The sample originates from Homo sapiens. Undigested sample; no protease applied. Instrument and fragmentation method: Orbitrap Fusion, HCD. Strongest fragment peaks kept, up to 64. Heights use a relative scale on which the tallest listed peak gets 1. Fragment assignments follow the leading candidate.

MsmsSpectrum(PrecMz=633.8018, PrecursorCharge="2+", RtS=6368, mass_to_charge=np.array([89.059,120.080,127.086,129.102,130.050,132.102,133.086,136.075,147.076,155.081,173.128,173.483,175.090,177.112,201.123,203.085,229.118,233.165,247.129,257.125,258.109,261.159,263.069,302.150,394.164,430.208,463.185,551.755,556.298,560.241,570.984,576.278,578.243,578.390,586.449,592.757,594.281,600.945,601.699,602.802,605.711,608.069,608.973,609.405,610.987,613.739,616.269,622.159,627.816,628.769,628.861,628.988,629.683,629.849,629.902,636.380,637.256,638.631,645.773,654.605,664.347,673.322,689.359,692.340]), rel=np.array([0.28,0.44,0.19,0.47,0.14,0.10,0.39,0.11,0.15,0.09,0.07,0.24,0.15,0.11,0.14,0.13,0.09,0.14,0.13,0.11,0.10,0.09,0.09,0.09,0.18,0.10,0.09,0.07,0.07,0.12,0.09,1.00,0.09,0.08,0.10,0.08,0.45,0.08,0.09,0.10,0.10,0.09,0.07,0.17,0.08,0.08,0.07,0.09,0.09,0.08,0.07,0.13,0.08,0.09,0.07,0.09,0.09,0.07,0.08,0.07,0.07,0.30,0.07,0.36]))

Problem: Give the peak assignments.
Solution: 132.102 [y1], 247.129 [y2], 394.164 [y3], 594.281 [y5], 203.085 [b2], 560.241 [b5], 673.322 [b6], 229.118 [y2-H2O], 689.359 [y6-H2O], 175.090 [a2], 463.185 [internal SLM[+15.9949]D]

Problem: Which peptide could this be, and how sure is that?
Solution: AMLDEISLM[+15.9949]DL (firm)

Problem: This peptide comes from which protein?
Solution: Endoplasmic reticulum membrane sensor NFE2L1 (NFE2L1, Q14494), residues 445 to 455.

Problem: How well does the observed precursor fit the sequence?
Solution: The m/z calculates to 633.8014, so the error is +0.6 ppm.

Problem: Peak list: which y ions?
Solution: y1, y2, y3 and y5.

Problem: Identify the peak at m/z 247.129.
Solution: Assignment for m/z 247.129: y2, i.e. the last 2 residues (DL), charge 1+.